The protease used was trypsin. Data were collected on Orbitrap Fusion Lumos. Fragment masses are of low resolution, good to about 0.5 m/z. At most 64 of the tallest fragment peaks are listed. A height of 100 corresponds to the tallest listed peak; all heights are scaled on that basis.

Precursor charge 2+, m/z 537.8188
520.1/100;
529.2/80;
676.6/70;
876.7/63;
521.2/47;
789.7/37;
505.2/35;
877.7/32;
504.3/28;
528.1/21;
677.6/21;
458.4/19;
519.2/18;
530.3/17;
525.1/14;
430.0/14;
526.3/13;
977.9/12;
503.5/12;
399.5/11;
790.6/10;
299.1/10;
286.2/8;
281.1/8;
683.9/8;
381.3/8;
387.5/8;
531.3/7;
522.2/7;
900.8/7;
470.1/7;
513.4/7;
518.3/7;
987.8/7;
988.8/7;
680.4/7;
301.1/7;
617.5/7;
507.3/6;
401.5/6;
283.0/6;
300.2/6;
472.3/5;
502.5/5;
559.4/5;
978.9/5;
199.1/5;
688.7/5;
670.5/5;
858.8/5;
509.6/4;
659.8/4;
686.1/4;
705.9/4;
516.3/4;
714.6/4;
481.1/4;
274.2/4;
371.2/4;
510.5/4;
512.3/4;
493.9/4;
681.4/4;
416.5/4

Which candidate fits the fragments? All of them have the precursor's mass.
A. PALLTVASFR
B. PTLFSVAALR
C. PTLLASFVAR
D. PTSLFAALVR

Answer: D (PTSLFAALVR).

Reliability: 0.99
Annotation: 529.2 prec-H2O++, 676.6 y6+, 876.7 y8+, 789.7 y7+, 877.7 y8+ iso1, 677.6 y6+ iso1, 458.4 y4+, 430.0 y8-H2O++, 977.9 y9+, 399.5 b4+, 790.6 y7+ iso1, 286.2 b3+, 381.3 b4-H2O+, 387.5 y3+, 900.8 b9+, 617.5 b6+, 978.9 y9+ iso1, 199.1 b2+, 688.7 b7+, 670.5 b7-H2O+, 858.8 y8-H2O+, 274.2 y2+